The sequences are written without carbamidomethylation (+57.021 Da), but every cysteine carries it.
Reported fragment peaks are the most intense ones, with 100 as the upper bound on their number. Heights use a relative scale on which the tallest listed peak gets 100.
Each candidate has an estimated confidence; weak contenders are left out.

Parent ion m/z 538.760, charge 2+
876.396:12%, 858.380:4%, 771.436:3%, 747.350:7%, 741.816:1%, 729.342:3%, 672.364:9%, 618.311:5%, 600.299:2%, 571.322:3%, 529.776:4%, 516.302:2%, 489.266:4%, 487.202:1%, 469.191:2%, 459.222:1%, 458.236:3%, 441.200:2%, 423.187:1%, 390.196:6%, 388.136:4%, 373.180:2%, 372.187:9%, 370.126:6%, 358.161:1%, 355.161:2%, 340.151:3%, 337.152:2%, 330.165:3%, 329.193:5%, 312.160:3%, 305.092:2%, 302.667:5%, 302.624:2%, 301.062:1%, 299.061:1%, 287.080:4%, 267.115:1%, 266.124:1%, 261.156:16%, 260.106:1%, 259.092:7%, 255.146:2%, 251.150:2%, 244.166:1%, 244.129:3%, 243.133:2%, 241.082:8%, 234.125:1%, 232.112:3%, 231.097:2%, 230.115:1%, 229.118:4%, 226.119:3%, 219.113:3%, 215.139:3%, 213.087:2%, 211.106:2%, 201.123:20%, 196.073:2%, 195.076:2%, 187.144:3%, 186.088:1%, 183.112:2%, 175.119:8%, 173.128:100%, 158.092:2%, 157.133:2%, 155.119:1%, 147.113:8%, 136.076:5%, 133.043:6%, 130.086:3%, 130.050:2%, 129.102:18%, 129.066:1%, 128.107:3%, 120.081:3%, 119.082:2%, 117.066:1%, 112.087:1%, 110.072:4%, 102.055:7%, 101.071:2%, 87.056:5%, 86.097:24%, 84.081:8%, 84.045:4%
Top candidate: SLEEEVENK
Reliability: 0.99
Other possibilities: n/a
Mods: none
Theoretical neutral mass: 1075.5033 Da
Bonds covered: 7 of 8
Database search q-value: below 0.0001
Precursor neutral mass: 1075.505 Da
Order not shown by the fragments: S1-L2
Fragment annotation: 84.045 -> immonium E-18 | 84.081 -> immonium K-17 | 86.097 -> immonium L/I | 87.056 -> immonium N | 102.055 -> immonium E | 129.102 -> y1-18 | 130.086 -> y1-17 | 147.113 -> y1 | 173.128 -> a2 | 183.112 -> b2-18 | 201.123 -> b2 | 211.106 -> EV-18 internal | 215.139 -> LE-28 internal | 229.118 -> EV internal | 231.097 -> EE-28 internal | 241.082 -> EE-18 internal | 243.133 -> LE internal | 244.129 -> y2-17 | 259.092 -> EE internal | 261.156 -> y2 | 330.165 -> b3 | 340.151 -> EEV-18 internal | 358.161 -> EEV internal | 370.126 -> EEE-18 internal | 372.187 -> y3-18 | 388.136 -> EEE internal | 390.196 -> y3 | 441.200 -> b4-18 | 487.202 -> EEEV internal | 489.266 -> y4 | 600.299 -> y5-18 | 618.311 -> y5 | 729.342 -> y6-18 | 747.350 -> y6 | 858.380 -> y7-18 | 876.396 -> y7

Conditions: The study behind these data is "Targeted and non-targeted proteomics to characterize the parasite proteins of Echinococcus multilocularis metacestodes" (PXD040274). This sample is of Echinococcus multilocularis origin. Experimental condition: material: metacestode vesicle tissue; method: nanoLC C18, Q Exactive, data-dependent label-free. Proteolytic enzyme: trypsin. Dissociation method: HCD.